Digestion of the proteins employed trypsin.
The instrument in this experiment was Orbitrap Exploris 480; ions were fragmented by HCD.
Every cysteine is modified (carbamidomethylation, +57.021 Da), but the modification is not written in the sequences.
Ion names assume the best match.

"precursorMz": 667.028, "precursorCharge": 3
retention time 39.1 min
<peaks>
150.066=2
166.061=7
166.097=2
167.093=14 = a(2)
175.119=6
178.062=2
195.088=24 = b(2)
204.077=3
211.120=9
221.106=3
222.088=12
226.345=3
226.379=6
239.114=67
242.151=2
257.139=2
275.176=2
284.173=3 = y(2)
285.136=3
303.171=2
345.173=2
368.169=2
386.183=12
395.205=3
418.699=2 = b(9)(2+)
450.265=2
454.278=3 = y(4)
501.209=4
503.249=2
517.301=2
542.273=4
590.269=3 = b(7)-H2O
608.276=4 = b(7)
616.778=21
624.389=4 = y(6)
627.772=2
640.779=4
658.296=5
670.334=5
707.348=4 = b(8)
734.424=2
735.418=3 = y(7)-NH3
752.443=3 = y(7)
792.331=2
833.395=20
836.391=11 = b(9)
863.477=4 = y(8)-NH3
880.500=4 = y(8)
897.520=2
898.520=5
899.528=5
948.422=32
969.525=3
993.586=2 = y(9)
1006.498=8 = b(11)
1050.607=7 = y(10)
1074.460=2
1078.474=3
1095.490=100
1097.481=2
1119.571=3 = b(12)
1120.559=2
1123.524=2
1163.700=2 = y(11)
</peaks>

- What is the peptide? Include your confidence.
  HGPAGTSVELGLQQGIGLHK
Chance of being right: 99%
Likely interfering peptide: THFDYQFGYR/2 at m/z 667.30, with 175.119 y(1), 239.114 b(2), 386.183 b(3), 395.205 y(3), 501.209 b(4), 542.273 y(4), 670.334 y(5), 792.331 b(6), 833.395 y(6), 948.422 y(7), 1095.490 y(8)